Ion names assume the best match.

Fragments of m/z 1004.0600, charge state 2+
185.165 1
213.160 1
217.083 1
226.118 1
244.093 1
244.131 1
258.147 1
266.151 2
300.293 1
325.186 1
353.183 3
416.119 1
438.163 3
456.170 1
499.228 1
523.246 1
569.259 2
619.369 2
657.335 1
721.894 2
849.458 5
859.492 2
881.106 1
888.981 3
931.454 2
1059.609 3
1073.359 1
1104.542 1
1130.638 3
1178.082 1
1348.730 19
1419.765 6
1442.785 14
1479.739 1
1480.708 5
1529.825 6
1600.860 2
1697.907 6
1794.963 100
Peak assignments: 185.165 (a(2)), 213.160 (b(2)), 266.151 (int PPA), 353.183 (int PPAS), 721.894 (y(13) 2+), 849.458 (y(16) 2+), 859.492 (y(7)), 888.981 (y(17)-H2O 2+), 1059.609 (y(9)), 1130.638 (y(10)), 1442.785 (y(13)), 1529.825 (y(14)), 1600.860 (y(15)), 1697.907 (y(16)), 1794.963 (y(17))
Assignment: VIPPASPSQASILTEEVIR
Probability: 0.90
Formula: C89H151N23O29
Calculated monoisotopic mass: 2006.1048 Da
Precursor mass error: +0.3 ppm
Organism: Saccharomyces cerevisiae
Observed mass: 2006.105 Da

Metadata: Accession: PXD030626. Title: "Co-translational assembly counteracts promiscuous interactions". Sampled organism(s): Saccharomyces cerevisiae. Recorded for this sample: material: affinity pull-down eluate. The digest was prepared with trypsin. Source instrument: Orbitrap Fusion Lumos. Charge deconvolution was applied to those fragments whose charge was readable.